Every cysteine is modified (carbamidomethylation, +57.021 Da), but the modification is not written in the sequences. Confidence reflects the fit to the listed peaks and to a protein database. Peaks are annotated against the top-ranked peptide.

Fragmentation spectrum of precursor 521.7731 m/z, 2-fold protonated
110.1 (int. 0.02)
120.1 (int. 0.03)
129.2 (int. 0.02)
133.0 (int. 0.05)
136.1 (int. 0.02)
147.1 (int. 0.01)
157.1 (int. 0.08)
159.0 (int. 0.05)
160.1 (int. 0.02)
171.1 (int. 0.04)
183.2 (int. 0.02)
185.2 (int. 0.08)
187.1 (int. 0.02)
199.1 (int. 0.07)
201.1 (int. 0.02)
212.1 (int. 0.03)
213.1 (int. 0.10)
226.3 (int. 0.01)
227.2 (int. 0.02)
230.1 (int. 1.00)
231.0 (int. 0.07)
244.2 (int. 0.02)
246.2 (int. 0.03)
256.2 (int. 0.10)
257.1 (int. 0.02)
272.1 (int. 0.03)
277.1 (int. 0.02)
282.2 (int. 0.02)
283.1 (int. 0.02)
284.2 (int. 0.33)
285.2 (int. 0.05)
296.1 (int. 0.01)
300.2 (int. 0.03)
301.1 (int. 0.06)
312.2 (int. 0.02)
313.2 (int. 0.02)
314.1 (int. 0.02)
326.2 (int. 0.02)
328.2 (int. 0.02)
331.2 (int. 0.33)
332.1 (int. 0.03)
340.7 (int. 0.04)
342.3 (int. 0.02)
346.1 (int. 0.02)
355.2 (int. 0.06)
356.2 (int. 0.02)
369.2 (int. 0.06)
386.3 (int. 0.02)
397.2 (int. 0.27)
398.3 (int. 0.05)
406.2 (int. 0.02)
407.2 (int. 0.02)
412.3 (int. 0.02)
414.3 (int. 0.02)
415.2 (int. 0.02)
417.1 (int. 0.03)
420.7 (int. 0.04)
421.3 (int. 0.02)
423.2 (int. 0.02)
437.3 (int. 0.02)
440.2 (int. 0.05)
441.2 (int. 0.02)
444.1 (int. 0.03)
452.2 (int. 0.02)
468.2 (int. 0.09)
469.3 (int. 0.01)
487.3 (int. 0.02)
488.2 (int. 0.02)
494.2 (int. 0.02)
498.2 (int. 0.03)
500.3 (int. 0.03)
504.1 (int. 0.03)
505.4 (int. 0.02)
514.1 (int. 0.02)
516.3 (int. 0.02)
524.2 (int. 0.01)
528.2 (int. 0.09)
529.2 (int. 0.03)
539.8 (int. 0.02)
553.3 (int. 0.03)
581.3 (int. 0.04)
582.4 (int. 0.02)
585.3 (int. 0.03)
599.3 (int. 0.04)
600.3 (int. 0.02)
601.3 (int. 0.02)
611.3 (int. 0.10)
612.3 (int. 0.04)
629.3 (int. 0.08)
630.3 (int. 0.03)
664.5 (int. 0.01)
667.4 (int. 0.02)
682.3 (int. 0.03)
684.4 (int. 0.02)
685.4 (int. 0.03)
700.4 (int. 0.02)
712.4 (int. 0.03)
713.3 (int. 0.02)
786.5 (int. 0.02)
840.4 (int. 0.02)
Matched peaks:
133.0,y1
157.1,a2
159.0,immonium W
185.2,b2
212.1,y2-H2O
213.1,y2-NH3
230.1,y2
282.2,b3
313.2,y3-H2O
314.1,y3-NH3
331.2,y3
468.2,b4
469.3,b4+i
581.3,b5
582.4,b5+i
712.4,b6
713.3,b6+i
Best candidate: IAPWIMTPN, 98%
Mods: none; Monoisotopic mass: 1041.5317 Da; Precursor mass error: -0.1 ppm; Bonds covered: 7 of 8; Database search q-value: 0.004; Measured neutral mass: 1041.532 Da; Order not shown by the fragments: I1-A2

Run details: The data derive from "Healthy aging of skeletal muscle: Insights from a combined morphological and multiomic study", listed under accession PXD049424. organism=Homo sapiens. Experimental condition: material: skeletal muscle biopsy; clinical group: healthy (no neuromuscular disorder); extract: whole tissue protein lysate, tryptic digest. The protease used was trypsin. Fragmentation: HCD; instrument: Orbitrap Fusion Lumos. Fragment masses are of low resolution, good to about 0.5 m/z.